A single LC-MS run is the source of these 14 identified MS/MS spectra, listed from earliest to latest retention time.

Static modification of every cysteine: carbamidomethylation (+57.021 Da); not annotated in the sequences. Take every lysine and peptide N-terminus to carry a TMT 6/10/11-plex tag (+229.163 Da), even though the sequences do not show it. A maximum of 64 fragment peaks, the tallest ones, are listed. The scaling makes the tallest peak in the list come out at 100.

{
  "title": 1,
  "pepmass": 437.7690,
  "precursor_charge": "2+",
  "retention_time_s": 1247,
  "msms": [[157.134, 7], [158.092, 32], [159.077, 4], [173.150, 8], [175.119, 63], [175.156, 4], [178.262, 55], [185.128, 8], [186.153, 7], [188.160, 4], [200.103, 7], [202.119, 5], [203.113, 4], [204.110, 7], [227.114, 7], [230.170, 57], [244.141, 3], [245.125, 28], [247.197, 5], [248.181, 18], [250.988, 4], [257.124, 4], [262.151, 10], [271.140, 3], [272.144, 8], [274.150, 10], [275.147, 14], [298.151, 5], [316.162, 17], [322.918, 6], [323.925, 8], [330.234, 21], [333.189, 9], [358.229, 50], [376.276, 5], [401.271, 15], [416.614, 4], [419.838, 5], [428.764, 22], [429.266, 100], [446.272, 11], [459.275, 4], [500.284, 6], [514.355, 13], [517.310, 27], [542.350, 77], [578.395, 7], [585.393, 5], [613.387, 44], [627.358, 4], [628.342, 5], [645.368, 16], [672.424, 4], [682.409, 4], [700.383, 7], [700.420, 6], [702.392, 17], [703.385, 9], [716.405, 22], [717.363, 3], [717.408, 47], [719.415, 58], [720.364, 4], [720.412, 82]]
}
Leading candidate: AGAIASR, probability 0.90
Precursor mass error: -0.1 ppm
Source protein: Merlin (Nf2, A0A9J7EV75)
Protein positions: 2-8
Precursor neutral mass: 873.523 Da
Matched peaks:
internal AI-CO	157.134
y1-NH3	158.092
internal AS	159.077
y1	175.119
internal AI	185.128
whole tag	230.170
y2-H2O	244.141
y2-NH3	245.125
y2	262.151
y3-NH3	316.162
a2	330.234
y3	333.189
b2	358.229
a3	401.271
precursor-H2O^2	428.764
b3	429.266
y4	446.272
y5-NH3	500.284
a4	514.355
y5	517.310
b4	542.350
a5	585.393
b5	613.387
a6	672.424
b6-H2O	682.409
b6	700.420

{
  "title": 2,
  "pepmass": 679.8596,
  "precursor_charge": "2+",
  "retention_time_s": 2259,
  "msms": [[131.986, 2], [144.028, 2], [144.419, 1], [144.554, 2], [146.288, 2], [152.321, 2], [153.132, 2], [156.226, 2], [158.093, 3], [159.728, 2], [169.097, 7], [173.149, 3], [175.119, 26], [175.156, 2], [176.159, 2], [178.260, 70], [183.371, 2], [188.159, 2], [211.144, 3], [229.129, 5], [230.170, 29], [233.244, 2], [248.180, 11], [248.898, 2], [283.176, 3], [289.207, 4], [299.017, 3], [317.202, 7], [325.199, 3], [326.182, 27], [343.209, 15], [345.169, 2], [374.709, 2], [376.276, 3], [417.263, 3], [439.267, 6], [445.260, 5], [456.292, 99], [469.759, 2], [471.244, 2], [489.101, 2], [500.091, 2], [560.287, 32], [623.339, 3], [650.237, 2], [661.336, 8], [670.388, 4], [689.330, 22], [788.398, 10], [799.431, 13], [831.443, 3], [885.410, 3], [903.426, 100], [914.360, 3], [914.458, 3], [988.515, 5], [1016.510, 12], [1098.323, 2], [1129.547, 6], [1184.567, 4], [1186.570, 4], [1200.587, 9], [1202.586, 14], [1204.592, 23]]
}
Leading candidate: SQDEVDIPAR, probability 0.99
Precursor mass error: +0.4 ppm
Precursor neutral mass: 1357.705 Da
Matched peaks:
y1-NH3	158.093
internal PA	169.097
y1	175.119
internal IP	211.144
y2-NH3	229.129
whole tag	230.170
a1	289.207
b1	317.202
y3-H2O	325.199
y3-NH3	326.182
y3	343.209
a2	417.263
y4-NH3	439.267
b2	445.260
y4	456.292
b3	560.287
a4	661.336
y6	670.388
b4	689.330
b5	788.398
y7	799.431
b6-H2O	885.410
b6	903.426
y8	914.458
a7	988.515
b7	1016.510

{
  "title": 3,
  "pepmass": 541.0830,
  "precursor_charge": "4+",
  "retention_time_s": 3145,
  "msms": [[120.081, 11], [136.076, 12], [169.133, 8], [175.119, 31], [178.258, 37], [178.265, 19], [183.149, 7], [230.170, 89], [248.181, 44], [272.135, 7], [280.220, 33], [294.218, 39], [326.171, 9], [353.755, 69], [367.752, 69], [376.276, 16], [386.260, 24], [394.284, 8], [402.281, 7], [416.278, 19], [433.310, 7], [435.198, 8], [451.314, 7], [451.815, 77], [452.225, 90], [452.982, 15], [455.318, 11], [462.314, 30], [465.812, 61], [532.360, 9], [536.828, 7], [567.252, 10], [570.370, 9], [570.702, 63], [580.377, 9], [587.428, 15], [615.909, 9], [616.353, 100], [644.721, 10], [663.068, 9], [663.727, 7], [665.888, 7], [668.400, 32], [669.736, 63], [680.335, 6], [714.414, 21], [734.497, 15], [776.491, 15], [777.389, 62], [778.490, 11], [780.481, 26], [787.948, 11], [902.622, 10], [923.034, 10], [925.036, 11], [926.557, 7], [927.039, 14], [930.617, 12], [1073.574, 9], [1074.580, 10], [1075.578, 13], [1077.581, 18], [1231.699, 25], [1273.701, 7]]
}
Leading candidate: KFPVPKPIDYNR, probability 0.99
Precursor mass error: +0.1 ppm
Precursor neutral mass: 2160.303 Da
Matched peaks:
immonium F	120.081
immonium Y	136.076
y1	175.119
whole tag	230.170
y2-NH3	272.135
b1^2	294.218
internal PID	326.171
b2^2	367.752
b3^2	416.278
y3-NH3	435.198
y3	452.225
internal PK	455.318
b6^3	462.314
b4^2	465.812
b8^3	532.360
precursor-NH3^4	536.828
y4	567.252
b9^3	570.702
b1	587.428
y8^2	616.353
b11^3	663.068
y9^2	665.888
y5	680.335
y10^2	714.414
b2	734.497
y6	777.389
internal PKPID	780.481
y11^2	787.948
a4	902.622
b4	930.617
y8	1231.699

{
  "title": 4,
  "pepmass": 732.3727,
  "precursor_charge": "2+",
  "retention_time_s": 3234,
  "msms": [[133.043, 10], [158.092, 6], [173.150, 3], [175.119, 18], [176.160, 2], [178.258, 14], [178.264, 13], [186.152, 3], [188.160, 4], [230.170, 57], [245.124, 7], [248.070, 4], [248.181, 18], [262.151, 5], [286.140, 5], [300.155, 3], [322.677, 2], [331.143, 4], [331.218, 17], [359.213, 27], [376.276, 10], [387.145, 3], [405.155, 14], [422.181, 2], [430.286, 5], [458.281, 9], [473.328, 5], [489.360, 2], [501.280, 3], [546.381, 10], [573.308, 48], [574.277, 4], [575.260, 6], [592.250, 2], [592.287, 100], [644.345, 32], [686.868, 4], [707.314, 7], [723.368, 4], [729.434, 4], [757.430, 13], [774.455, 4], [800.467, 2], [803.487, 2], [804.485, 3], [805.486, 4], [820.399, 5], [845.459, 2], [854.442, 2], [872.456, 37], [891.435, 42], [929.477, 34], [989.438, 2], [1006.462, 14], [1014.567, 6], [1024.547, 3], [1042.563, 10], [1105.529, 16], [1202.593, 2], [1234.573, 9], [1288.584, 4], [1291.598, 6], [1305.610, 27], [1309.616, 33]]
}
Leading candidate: EVDALDGLCSR, probability 0.99
Precursor mass error: +1.3 ppm
Precursor neutral mass: 1462.731 Da
Matched peaks:
immonium C(cam)	133.043
y1-NH3	158.092
y1	175.119
whole tag	230.170
y2-NH3	245.124
internal CS	248.070
y2	262.151
internal VDA	286.140
internal DAL	300.155
internal GLC	331.143
a1	331.218
b1	359.213
y3-NH3	405.155
y3	422.181
a2	430.286
b2	458.281
b3	573.308
y5-H2O	574.277
y5-NH3	575.260
y5	592.287
b4	644.345
y6	707.314
precursor-H2O^2	723.368
a5	729.434
b5	757.430
y7	820.399
b6-H2O	854.442
b6	872.456
y8	891.435
b7	929.477
y9-NH3	989.438
y9	1006.462
a8	1014.567
b8-H2O	1024.547
b8	1042.563
y10	1105.529
b9	1202.593

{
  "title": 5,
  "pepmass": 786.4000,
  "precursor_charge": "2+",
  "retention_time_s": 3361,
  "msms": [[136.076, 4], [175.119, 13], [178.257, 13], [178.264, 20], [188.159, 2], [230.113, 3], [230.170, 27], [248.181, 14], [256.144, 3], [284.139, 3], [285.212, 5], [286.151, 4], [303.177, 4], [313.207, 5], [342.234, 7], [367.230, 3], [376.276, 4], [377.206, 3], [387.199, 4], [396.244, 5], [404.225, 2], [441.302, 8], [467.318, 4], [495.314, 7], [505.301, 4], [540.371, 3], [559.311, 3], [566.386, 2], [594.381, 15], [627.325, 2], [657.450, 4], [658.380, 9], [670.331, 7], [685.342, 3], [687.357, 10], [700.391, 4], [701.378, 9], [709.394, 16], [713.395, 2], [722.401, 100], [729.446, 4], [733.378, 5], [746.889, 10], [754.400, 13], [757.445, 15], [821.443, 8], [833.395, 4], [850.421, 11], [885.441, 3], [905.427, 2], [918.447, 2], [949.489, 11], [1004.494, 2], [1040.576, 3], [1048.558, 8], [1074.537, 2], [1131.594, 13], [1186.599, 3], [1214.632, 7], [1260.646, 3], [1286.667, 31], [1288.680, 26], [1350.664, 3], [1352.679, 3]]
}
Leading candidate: M(+15.99)M(+15.99)VVYPWTQR, probability 0.99
Precursor mass error: +1.0 ppm
Precursor neutral mass: 1570.785 Da
Matched peaks:
immonium Y	136.076
y1	175.119
whole tag	230.170
y2-NH3	286.151
y2	303.177
b1	377.206
y3-NH3	387.199
y3	404.225
b3-CH4SO	559.311
b4-CH4SO	658.380
y5-NH3	670.331
y5	687.357
precursor-CH4SO^2	754.400
b5-CH4SO	821.443
y6-NH3	833.395
y6	850.421
b5	885.441
y7	949.489
y8	1048.558
y9-CH4SO	1131.594

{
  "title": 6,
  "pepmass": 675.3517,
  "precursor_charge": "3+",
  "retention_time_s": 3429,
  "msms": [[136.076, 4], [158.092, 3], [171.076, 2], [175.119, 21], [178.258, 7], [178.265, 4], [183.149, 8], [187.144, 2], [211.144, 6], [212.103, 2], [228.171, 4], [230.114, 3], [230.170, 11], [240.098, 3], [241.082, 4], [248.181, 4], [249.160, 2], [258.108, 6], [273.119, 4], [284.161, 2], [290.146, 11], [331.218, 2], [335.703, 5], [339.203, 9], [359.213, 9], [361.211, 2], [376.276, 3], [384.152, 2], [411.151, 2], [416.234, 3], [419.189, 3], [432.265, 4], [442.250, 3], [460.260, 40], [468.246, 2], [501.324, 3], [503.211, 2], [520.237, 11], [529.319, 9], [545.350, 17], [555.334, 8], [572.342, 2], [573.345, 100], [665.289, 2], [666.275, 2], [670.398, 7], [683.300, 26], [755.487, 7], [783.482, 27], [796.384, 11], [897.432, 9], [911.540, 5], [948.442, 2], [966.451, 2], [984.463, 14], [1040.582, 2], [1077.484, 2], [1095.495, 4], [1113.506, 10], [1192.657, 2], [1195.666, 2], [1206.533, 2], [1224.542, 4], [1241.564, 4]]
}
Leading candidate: ETIPLQESTLYTEDR, probability 0.99
Precursor mass error: +1.0 ppm
Source protein: Palmitoyl-protein thioesterase 1 (Ppt1, G3HN89)
Protein positions: 254-268
Precursor neutral mass: 2023.033 Da
Matched peaks:
immonium Y	136.076
y1-NH3	158.092
y1	175.119
internal IP-CO	183.149
internal IP	211.144
internal QE-CO	230.114
whole tag	230.170
internal QE-H2O	240.098
internal QE	258.108
y2-NH3	273.119
y2	290.146
a1	331.218
internal PLQ	339.203
b1	359.213
y3	419.189
a2	432.265
b2-H2O	442.250
b2	460.260
internal PLQE	468.246
y4-NH3	503.211
y4	520.237
a3	545.350
b3-H2O	555.334
b3	573.345
y5-H2O	665.289
y5-NH3	666.275
b4	670.398
y5	683.300
a5	755.487
b5	783.482
y6	796.384
y7	897.432
b6	911.540
y8-H2O	966.451
y8	984.463
b7	1040.582
y9-H2O	1095.495
y9	1113.506
y10-NH3	1224.542
y10	1241.564

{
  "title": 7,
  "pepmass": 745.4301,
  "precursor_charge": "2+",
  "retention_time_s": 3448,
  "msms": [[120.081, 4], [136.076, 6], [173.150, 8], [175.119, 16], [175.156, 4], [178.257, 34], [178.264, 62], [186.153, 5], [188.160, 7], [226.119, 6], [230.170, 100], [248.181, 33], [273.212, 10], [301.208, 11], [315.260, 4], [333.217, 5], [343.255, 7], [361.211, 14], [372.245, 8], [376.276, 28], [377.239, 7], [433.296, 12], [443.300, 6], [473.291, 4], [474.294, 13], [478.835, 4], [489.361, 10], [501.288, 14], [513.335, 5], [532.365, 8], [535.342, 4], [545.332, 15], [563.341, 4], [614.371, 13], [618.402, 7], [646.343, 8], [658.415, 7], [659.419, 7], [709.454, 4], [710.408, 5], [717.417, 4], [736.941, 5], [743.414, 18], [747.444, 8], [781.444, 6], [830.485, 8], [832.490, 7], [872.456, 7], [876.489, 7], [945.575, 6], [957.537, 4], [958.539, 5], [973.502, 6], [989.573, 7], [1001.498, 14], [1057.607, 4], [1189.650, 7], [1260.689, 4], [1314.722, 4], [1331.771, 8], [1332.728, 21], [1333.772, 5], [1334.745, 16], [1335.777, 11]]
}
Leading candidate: AAELEEELK, probability 0.99
Precursor mass error: +1.0 ppm
Precursor neutral mass: 1488.846 Da
Matched peaks:
whole tag	230.170
a1	273.212
b1	301.208
b2	372.245
y1	376.276
a3	473.291
y2	489.361
b3	501.288
b4	614.371
y3	618.402
b5	743.414
y4	747.444
b6	872.456
y5	876.489
a7	973.502
y6	989.573
b7	1001.498
y8	1189.650

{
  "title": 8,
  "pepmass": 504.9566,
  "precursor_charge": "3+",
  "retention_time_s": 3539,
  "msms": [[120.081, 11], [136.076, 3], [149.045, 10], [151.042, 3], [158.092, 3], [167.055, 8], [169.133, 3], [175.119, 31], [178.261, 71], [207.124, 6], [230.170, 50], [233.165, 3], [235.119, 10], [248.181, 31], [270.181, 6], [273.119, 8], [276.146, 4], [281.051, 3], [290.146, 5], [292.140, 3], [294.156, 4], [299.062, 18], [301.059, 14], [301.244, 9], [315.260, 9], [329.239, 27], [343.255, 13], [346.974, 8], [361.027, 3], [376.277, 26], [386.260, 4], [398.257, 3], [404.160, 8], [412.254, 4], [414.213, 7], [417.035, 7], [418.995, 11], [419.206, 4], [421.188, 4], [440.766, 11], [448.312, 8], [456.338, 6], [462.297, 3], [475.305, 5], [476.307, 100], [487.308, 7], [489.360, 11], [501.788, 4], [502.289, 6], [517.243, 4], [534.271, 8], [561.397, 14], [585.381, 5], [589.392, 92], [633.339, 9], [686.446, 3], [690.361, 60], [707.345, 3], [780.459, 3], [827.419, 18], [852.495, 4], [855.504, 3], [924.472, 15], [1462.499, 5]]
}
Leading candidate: VFIPHGVIMDR, probability 0.99
Precursor mass error: -0.4 ppm
Source protein: Hypoxanthine-guanine phosphoribosyltransferase (HPRT1, P00494)
Protein positions: 35-45
Precursor neutral mass: 1511.848 Da
Matched peaks:
immonium F	120.081
y1-NH3	158.092
y1	175.119
internal PH-CO	207.124
whole tag	230.170
internal PH	235.119
internal GVI	270.181
y2-NH3	273.119
y2	290.146
internal PHG	292.140
internal HGV	294.156
a1	301.244
b1	329.239
y3-NH3	404.160
b5^2	412.254
y7^2	414.213
y3	421.188
b6^2	440.766
a2	448.312
b2	476.307
y4-NH3	517.243
y4	534.271
a3	561.397
b3	589.392
y5	633.339
b4	686.446
y6	690.361
y7	827.419
y8	924.472

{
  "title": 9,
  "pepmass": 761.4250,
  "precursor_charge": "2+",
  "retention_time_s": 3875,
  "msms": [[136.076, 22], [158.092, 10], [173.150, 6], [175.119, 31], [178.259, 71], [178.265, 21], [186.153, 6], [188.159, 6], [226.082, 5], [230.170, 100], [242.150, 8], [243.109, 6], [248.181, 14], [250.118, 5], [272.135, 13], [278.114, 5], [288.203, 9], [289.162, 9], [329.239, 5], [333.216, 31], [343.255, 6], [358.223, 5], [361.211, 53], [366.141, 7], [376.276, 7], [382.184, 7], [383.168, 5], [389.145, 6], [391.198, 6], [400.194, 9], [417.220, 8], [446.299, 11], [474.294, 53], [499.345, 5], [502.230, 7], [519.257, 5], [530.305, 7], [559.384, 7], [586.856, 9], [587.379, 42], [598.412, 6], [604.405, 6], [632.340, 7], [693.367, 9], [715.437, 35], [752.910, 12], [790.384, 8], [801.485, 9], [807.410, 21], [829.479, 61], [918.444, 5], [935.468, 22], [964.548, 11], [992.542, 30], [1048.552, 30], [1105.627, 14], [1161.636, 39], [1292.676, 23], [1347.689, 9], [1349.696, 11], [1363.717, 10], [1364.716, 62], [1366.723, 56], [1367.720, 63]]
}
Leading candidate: MLLQNYLQNR, probability 0.99
Precursor mass error: +1.2 ppm
Precursor neutral mass: 1520.835 Da
Matched peaks:
immonium Y	136.076
y1-NH3	158.092
y1	175.119
whole tag	230.170
internal LQ	242.150
internal QN	243.109
internal NY-CO	250.118
y2-NH3	272.135
internal NY	278.114
y2	289.162
a1	333.216
b1	361.211
internal NYL	391.198
y3-NH3	400.194
y3	417.220
a2	446.299
b2	474.294
internal LQNY	519.257
y4	530.305
a3	559.384
b3	587.379
y5	693.367
b4	715.437
precursor-NH3^2	752.910
y6-NH3	790.384
a5	801.485
y6	807.410
b5	829.479
y7-NH3	918.444
y7	935.468
a6	964.548
b6	992.542
y8	1048.552
b7	1105.627
y9	1161.636

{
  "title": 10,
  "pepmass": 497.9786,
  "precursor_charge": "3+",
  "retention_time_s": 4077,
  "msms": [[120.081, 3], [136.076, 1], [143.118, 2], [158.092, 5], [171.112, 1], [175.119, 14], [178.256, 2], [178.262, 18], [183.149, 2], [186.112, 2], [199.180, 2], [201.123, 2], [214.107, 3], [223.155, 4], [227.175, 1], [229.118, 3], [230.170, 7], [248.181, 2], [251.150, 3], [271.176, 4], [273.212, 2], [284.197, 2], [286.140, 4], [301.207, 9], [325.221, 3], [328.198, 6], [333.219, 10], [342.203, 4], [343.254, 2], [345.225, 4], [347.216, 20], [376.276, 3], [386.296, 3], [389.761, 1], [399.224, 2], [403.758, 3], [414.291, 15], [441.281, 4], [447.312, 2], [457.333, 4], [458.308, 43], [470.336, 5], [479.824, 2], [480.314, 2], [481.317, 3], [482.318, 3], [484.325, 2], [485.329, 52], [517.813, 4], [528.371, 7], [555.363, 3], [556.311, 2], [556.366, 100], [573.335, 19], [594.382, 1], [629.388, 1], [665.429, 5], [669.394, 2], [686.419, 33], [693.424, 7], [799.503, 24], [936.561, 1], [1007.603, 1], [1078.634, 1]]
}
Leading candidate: ALAAHLLDLGLR, probability 0.99
Precursor mass error: +0.3 ppm
Source protein: Dynein axonemal assembly factor 5 (Dnaaf5, A0A8C2M281)
Protein positions: 90-101
Precursor neutral mass: 1490.914 Da
Matched peaks:
internal LG-CO	143.118
y1-NH3	158.092
internal LG	171.112
y1	175.119
internal LL-CO	199.180
internal LD-CO	201.123
internal HL-CO	223.155
internal LL	227.175
internal LD	229.118
whole tag	230.170
internal HL	251.150
y2-NH3	271.176
a1	273.212
internal LGL	284.197
internal DLG	286.140
b1	301.207
y3-NH3	328.198
internal LLD	342.203
y3	345.225
b5^2	347.216
a2	386.296
internal LDLG	399.224
b6^2	403.758
b2	414.291
y4-NH3	441.281
a3	457.333
y4	458.308
b3	485.329
b8^2	517.813
a4	528.371
y5-NH3	556.311
b4	556.366
y5	573.335
a5	665.429
y6-NH3	669.394
y6	686.419
b5	693.424
y7	799.503
y8	936.561
y9	1007.603
y10	1078.634

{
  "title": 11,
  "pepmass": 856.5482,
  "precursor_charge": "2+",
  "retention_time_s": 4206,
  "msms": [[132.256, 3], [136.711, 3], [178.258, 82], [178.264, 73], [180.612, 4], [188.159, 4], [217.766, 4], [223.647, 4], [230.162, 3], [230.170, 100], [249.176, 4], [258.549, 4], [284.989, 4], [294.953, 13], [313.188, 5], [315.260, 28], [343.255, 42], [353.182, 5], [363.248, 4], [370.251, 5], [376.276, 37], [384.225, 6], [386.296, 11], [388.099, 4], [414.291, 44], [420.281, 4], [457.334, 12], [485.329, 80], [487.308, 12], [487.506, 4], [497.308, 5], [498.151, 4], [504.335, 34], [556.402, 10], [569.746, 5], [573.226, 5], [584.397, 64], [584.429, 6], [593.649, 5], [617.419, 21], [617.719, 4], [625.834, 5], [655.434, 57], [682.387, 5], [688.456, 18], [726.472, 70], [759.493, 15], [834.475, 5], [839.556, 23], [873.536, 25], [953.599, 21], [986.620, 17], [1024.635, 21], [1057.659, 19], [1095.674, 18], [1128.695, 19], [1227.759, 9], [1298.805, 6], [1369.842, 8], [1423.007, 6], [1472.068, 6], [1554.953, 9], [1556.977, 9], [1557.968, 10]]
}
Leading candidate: LAAVAAINAAIQK, probability 0.99
Precursor mass error: +3.3 ppm
Precursor neutral mass: 1711.082 Da
Matched peaks:
whole tag	230.170
internal AIQ	313.188
a1	315.260
b1	343.255
y1	376.276
internal AAIQ	384.225
a2	386.296
b2	414.291
a3	457.334
b3	485.329
y2-NH3	487.308
y2	504.335
a4	556.402
b4	584.397
y3	617.419
b5	655.434
y4	688.456
b6	726.472
y5	759.493
b7	839.556
y6	873.536
b8	953.599
y7	986.620
b9	1024.635
y8	1057.659
b10	1095.674
y9	1128.695
y10	1227.759
y11	1298.805
y12	1369.842

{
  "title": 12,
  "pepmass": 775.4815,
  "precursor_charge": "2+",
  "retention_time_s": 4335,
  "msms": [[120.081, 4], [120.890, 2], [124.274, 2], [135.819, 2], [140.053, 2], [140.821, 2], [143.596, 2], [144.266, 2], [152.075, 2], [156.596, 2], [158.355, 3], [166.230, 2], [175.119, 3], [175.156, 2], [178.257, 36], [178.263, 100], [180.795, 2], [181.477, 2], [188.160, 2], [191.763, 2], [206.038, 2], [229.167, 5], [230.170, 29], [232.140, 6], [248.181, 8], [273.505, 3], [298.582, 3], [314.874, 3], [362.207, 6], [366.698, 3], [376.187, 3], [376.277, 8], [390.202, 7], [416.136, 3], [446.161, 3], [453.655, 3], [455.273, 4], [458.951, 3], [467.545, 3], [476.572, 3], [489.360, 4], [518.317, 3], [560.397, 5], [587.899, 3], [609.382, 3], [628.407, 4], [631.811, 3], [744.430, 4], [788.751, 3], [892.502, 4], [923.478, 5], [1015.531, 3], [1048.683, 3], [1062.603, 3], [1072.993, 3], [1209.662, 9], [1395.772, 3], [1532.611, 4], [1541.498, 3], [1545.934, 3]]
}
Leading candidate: CILQFVAIK, probability 0.90
Precursor mass error: +1.1 ppm
Source protein: ADP-ribose pyrophosphatase, mitochondrial (Nudt9, G3IGY6)
Protein positions: 195-203
Precursor neutral mass: 1548.948 Da
Matched peaks:
immonium F	120.081
whole tag	230.170
a1	362.207
y1	376.277
b1	390.202
y2	489.360
y3	560.397
b4	744.430

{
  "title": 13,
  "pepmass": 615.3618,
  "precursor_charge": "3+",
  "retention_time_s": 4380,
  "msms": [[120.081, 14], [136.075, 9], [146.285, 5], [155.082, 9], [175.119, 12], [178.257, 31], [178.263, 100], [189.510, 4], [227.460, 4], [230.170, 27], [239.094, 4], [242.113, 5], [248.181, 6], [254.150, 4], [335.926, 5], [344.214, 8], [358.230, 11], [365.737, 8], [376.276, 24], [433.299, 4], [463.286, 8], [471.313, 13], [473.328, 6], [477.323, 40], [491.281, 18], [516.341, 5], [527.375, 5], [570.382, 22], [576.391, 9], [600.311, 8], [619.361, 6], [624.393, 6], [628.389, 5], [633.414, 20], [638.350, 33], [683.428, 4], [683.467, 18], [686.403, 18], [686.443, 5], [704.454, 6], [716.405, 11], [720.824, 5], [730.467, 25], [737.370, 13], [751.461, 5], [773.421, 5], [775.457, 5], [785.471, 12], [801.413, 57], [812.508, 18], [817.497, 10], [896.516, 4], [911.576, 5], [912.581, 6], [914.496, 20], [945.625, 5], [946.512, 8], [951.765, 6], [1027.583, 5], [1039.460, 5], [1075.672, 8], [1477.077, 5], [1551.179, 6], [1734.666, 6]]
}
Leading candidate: NFFYIISPGVTK, probability 0.99
Precursor mass error: -0.7 ppm
Source protein: Polypeptide N-acetylgalactosaminyltransferase (Galnt1, A0A8C2LQL7)
Protein positions: 379-390
Precursor neutral mass: 1843.064 Da
Matched peaks:
immonium F	120.081
immonium Y	136.075
whole tag	230.170
internal SPG	242.113
internal PGV	254.150
b1	344.214
y5^2	365.737
y1	376.276
a2	463.286
y2	477.323
b2	491.281
y3	576.391
y4	633.414
b3	638.350
y5	730.467
a4	773.421
b4	801.413
y6	817.497
b5	914.496
b6	1027.583

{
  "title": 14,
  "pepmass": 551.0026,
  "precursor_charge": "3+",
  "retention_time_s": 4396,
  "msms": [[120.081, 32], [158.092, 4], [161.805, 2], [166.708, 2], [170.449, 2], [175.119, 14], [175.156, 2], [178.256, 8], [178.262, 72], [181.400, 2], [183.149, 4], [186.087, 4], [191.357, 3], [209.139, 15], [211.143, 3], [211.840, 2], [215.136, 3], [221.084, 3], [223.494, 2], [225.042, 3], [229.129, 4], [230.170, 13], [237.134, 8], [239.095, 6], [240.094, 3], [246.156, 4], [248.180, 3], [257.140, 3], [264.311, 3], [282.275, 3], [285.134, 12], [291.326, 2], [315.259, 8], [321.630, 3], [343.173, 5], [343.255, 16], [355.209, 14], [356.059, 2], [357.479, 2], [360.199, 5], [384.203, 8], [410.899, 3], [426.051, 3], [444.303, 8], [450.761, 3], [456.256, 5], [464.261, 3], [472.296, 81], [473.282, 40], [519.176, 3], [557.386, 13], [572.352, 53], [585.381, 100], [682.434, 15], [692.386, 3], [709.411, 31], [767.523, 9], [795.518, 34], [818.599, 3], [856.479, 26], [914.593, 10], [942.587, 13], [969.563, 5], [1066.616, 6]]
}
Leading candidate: IEIPLFHVLNAR, probability 0.99
Precursor mass error: +2.4 ppm
Precursor neutral mass: 1649.986 Da
Matched peaks:
immonium F	120.081
y1-NH3	158.092
y1	175.119
internal IP-CO	183.149
internal NA	186.087
internal HV-CO	209.139
internal IP	211.143
y2-NH3	229.129
whole tag	230.170
internal HV	237.134
y2	246.156
internal FH-CO	257.140
internal FH	285.134
a1	315.259
y3-NH3	343.173
b1	343.255
y6^2	355.209
y3	360.199
internal FHV	384.203
a2	444.303
y4-NH3	456.256
internal HVLN	464.261
b2	472.296
y4	473.282
a3	557.386
y5	572.352
b3	585.381
b4	682.434
y6-NH3	692.386
y6	709.411
a5	767.523
b5	795.518
y7	856.479
a6	914.593
b6	942.587
y8	969.563
y9	1066.616

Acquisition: The origin of the sample is Cricetulus griseus. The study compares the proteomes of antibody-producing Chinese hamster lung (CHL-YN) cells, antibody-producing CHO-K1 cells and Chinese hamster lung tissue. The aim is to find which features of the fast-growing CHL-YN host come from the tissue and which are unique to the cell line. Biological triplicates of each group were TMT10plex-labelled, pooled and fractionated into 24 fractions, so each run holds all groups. Recorded for this sample: tmt channels: CHO-K1-IgG cells, CHL-YN-IgG cells, lung tissue (triplicates); fraction: 23. Digestion of the proteins employed trypsin. For these measurements the instrument was Orbitrap Fusion Lumos and fragmentation was done by HCD.